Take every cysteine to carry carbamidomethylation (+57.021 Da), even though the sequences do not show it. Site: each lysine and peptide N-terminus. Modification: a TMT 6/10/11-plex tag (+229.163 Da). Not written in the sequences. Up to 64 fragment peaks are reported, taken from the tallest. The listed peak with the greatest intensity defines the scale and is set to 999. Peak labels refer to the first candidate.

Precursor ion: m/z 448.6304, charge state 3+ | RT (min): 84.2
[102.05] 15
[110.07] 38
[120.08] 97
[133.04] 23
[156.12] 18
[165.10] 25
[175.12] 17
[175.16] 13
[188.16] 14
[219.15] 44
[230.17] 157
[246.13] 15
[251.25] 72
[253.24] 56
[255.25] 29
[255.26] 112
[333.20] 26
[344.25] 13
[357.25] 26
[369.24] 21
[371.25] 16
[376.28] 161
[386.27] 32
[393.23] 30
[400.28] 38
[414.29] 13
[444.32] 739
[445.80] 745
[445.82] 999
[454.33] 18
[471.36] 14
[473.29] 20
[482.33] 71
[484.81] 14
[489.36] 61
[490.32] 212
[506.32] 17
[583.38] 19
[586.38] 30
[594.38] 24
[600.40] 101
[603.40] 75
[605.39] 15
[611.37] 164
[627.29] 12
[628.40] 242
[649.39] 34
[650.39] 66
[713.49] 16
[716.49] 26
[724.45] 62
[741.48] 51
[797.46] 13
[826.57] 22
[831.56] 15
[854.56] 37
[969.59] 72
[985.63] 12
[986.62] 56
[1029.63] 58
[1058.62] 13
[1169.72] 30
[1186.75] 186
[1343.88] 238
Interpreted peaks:
376.28 → y1
490.32 → y2
603.40 → y3
716.49 → y4
386.27 → b1
628.40 → b3
741.48 → b4
371.25 → b4^2+
854.56 → b5
484.81 → b6^2+
473.29 → y2-NH3
586.38 → y3-NH3
482.33 → b2-NH3
611.37 → b3-NH3
724.45 → b4-NH3
471.36 → a2
600.40 → a3
713.49 → a4
826.57 → a5
1343.88 → p
102.05 → imm. E
230.17 → cleaved tag
What it could be:
#1 RIEIINK	firm
Monoisotopic mass: 1342.8702 Da
Error: -0.6 ppm
Matched intensity: 31%
Cleavages seen: 5 of 6
Protein: EF-hand domain-containing protein (MGAL_10B041047, A0A8B6C8F3)
Position in protein: 92-98
Taxon: Mytilus galloprovincialis
Stretches of unproven order: I2-E3

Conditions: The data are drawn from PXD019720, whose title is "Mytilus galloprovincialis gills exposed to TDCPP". Origin (species): Mytilus galloprovincialis. The sample: run type: fraction series; material: gills; mixed conditions: control, solvent control (acetone) and TDCPP 10 µg/L at 7 and 28 days; extract: high pH reversed-phase peptide fraction; fraction: fraction 7. Proteins were proteolysed with trypsin. The measurements were made on LTQ Orbitrap Elite.